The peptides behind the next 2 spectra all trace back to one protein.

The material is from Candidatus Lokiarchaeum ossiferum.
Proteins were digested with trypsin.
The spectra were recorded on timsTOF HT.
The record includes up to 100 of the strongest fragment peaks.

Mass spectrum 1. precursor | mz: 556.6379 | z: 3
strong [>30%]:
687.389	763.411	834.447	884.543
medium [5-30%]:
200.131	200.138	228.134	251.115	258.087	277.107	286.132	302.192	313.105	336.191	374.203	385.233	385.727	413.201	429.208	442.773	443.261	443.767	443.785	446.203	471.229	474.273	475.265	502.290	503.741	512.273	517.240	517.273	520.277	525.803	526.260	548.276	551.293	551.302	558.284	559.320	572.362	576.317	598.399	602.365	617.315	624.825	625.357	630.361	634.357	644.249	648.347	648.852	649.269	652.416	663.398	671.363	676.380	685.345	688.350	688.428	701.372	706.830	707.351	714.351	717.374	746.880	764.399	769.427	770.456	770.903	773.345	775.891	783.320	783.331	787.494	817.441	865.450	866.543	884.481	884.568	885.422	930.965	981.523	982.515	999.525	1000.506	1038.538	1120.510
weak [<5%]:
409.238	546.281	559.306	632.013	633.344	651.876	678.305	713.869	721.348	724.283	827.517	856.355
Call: KLGSMLGFASFRPEK 99%
Assignments: 676.380 [y5], 763.411 [y6], 981.523 [y8], 1038.538 [y9], 576.317 [y10++], 685.345 [y12++], 713.869 [y13++], 517.273 [b5], 630.361 [b6], 687.389 [b7], 834.447 [b8], 648.347 [b12++], 512.273 [y4-NH3], 817.441 [b8-NH3], 688.350 [b13-NH3++]

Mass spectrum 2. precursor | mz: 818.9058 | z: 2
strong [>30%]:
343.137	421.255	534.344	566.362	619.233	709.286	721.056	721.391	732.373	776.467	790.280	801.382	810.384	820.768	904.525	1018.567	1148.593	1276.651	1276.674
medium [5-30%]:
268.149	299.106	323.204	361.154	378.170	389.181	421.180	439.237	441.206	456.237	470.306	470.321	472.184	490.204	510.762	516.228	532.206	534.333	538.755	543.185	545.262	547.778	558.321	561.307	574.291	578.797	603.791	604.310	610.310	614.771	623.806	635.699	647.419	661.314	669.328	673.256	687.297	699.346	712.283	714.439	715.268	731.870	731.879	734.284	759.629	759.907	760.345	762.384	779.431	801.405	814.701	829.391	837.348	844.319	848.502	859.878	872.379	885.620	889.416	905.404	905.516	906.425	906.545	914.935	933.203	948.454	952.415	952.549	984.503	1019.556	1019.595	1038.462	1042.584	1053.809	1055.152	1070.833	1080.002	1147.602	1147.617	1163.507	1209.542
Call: SSWEENGAEILFVR 99%
Assignments: 421.255 [y3], 534.344 [y4], 647.419 [y5], 776.467 [y6], 904.525 [y8], 1018.567 [y9], 1147.617 [y10], 1276.651 [y11], 731.870 [y12++], 361.154 [b3], 619.233 [b5], 343.137 [b3-H2O], 472.184 [b4-H2O], 715.268 [b6-H2O], 844.319 [b8-NH3], 810.384 [precursor-NH3++], 532.206 [internal SWEE]

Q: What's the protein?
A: Helicase ATP-binding domain-containing protein (NEF87_001046, A0ABY6HQD2).

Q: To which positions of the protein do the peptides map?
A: SSWEENGAEILFVR (374-387), KLGSMLGFASFRPEK (700-714).

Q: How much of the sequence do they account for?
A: covered=29; length=849 residues; coverage=3%